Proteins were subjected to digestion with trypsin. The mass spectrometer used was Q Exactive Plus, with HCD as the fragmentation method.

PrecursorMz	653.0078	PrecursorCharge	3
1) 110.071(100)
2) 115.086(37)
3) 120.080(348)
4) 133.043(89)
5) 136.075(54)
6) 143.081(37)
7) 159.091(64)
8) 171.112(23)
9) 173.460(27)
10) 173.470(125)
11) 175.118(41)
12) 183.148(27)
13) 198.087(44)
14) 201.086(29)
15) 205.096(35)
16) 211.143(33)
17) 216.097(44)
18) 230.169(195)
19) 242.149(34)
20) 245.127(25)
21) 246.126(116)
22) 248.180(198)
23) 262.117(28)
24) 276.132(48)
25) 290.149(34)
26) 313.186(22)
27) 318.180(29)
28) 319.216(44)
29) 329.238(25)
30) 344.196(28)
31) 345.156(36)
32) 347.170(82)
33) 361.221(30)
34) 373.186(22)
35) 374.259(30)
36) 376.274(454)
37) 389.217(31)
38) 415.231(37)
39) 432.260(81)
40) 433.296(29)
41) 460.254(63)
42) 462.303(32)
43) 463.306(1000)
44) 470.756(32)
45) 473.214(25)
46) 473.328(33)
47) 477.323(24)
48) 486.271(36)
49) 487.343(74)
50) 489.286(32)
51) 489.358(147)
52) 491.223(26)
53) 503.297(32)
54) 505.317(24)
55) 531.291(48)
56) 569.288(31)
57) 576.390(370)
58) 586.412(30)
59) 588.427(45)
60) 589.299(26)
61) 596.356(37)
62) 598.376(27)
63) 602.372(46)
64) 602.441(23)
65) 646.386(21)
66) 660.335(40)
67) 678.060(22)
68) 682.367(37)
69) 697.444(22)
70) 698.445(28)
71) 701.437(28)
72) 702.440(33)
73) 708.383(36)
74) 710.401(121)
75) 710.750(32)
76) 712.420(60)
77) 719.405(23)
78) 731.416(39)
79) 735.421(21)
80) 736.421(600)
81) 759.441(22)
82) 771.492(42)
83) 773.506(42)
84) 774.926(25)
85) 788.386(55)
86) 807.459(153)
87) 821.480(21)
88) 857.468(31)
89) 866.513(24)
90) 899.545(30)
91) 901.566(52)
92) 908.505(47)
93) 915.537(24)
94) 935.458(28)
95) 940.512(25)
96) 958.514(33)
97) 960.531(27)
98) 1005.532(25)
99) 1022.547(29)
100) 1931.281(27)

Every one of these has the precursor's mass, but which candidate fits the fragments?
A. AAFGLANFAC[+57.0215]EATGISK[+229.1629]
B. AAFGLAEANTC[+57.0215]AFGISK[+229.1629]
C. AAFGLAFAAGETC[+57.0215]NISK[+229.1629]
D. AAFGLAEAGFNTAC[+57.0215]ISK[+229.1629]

Option: D; peptide: AAFGLAEAGFNTAC[+57.0215]ISK[+229.1629].

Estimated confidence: near certain, 99%
Labelled peaks: 463.306 = y2 | 736.421 = y4 | 376.274 = y1 | 576.390 = y3 | 120.080 = imm(F) | 230.169 = whole tag | 807.459 = y5 | 133.043 = imm(C(cam)) | 347.170 = b4 | 432.260 = a5 | 460.254 = b5 | 788.386 = b9 | 276.132 = internal-AFG | 531.291 = b6 | 908.505 = y6 | 216.097 = internal-NT | 198.087 = internal-NT-H2O | 660.335 = b7 | 143.081 = b2 | 115.086 = a2 | 345.156 = internal-AC[+57.0215]I | 205.096 = internal-FG | 242.149 = internal-GLA | 290.149 = b3 | 503.297 = a6 | 389.217 = internal-AFGL | 1022.547 = y7 | 201.086 = internal-AE | 318.180 = internal-FGL | 262.117 = internal-FN | 935.458 = b10 | 171.112 = internal-GL